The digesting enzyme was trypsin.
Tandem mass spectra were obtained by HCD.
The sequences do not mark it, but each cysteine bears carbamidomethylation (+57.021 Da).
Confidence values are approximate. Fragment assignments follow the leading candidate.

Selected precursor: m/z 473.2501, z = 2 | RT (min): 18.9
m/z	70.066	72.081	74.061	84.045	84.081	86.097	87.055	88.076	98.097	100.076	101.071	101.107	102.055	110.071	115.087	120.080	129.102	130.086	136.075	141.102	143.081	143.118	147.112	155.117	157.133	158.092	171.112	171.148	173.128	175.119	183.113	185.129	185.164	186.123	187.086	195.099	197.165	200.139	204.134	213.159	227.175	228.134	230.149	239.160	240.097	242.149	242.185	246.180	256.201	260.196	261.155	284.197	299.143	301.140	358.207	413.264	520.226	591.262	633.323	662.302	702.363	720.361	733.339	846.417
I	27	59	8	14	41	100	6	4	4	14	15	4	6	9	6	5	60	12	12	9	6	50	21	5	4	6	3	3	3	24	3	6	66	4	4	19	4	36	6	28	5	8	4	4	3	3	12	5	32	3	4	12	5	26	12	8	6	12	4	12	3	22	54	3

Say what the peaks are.
| m/z | ion |
|---|---|
| 175.119 | y1 +R |
| 520.226 | y4 +QCG |
| 591.262 | y5 +A |
| 662.302 | y6 +A |
| 733.339 | y7 +A |
| 846.417 | y8 +I |
| 213.159 | b2 +VI |
| 284.197 | b3 +A |
| 158.092 | y1-17 |
| 185.164 | a2 |
| 256.201 | a3 |
| 115.087 | int. AA-28 |
| 143.081 | int. AA |
| 157.133 | int. IA-28 |
| 185.129 | int. IA |
| 72.081 | imm V |
| 84.045 | imm Q-17 |
| 86.097 | imm L/I |
| 101.071 | imm Q |

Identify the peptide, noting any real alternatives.
- VIAAAQCGR, probability 99%

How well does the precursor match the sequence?
The m/z should be 473.2504 in theory, so the error is -0.6 ppm.

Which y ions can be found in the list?
y1, y4, y5, y6, y7 and y8.

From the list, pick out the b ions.
b2 and b3.